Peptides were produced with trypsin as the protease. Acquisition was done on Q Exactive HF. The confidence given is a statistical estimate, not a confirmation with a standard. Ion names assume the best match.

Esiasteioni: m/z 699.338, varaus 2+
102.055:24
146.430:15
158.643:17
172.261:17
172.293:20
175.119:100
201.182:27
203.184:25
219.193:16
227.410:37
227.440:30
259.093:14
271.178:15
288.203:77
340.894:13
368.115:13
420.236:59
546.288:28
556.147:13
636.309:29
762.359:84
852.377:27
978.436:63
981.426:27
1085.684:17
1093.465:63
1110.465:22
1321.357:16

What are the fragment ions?
175.119 is y1, 288.203 is y2, 546.288 is y4, 762.359 is y6, 978.436 is y8, 420.236 is b1, 636.309 is b3, 852.377 is b5, 981.426 is b6, 1110.465 is b7, 271.178 is y2-NH3, 259.093 is internal-EE, 102.055 is immonium E

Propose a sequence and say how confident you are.
[+304.2054]-DTDSEEEIR - very strong

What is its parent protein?
EF-hand domain-containing protein (A0A8C2P0X2), residues 206 to 214 (shared; other genes: 9).